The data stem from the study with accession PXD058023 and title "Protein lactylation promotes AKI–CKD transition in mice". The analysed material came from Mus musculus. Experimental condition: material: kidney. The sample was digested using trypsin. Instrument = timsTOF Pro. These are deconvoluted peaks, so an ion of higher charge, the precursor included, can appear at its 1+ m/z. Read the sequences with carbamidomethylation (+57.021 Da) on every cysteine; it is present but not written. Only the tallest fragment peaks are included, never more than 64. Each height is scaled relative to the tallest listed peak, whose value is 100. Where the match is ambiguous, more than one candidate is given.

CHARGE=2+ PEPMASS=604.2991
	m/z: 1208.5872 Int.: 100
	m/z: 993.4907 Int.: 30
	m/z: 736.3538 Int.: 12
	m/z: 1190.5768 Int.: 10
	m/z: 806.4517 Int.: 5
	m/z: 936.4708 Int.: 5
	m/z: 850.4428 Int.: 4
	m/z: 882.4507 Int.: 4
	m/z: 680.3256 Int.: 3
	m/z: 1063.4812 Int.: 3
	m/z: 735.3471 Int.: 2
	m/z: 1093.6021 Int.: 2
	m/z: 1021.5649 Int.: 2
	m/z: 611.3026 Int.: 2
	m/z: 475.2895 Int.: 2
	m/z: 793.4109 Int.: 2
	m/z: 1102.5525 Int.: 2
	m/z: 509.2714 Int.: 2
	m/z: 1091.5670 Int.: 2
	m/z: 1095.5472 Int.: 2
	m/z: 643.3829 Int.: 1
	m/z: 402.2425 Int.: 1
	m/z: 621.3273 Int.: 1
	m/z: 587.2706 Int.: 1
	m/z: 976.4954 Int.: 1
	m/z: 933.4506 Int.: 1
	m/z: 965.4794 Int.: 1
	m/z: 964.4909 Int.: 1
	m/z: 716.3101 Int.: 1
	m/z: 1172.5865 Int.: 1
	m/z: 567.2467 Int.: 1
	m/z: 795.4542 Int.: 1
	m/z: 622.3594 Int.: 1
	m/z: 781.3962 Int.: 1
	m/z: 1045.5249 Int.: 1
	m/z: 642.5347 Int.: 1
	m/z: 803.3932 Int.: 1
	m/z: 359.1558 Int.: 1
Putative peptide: DVGSLDEK[hydroxyisobutyryl]MK
Match probability: 0.60
Other possibilities: DVGSLDEKMK[hydroxyisobutyryl] (confidence 0.30)
Same sequence; the site is what is uncertain.
From protein: Protein S100-A13 (S100a13, P97352)
Taxon: Mus musculus
Interpreted peaks (best match):
359.1558	b_4
587.2706	b_6
621.3273	y_4
716.3101	b_7
736.3538	y_5
936.4708	y_7
993.4907	y_8